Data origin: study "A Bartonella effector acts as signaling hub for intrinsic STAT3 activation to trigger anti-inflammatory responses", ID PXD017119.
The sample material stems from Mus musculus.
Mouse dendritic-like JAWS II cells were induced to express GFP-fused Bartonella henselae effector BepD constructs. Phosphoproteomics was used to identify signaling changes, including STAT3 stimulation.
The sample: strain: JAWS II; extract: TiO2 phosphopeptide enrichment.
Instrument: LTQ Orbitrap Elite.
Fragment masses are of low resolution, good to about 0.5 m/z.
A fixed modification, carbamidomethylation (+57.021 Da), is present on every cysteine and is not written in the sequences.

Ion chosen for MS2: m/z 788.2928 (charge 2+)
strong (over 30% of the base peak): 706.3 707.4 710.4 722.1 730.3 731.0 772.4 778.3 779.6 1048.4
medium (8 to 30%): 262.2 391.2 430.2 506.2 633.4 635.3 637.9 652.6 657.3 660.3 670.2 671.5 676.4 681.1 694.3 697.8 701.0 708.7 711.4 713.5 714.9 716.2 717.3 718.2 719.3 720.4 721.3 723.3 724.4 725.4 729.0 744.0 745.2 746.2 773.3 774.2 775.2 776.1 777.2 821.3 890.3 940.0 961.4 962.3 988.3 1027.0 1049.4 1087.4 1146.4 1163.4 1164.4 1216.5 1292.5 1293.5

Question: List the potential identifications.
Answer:
#1 GKEDSAS[Phospho]DAEDESR (98%)

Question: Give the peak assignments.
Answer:
y2 262.2
y3 391.2
b4 430.2
y4 506.2
y5 635.3
b7-98 657.3
y6 706.3
y6+i 707.4
b8-98 772.4
b8-98+i 773.3
prec-18^2 779.6
y7 821.3
y8-98 890.3
y9-98 961.4
y9-98+i 962.3
y8 988.3
y10-98 1048.4
y10-98+i 1049.4
b11-98 1087.4
y10 1146.4
y11-98 1163.4
y11-98+i 1164.4
b12-98 1216.5
y12-98 1292.5
y12-98+i 1293.5

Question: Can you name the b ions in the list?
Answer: b4.

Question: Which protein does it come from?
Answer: Cell division cycle-associated 7-like protein (Cdca7l, Q922M5), residues 179 to 192.

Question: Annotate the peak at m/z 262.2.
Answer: The ion at m/z 262.2 is y2, corresponding to the last 2 residues (SR), charge 1+.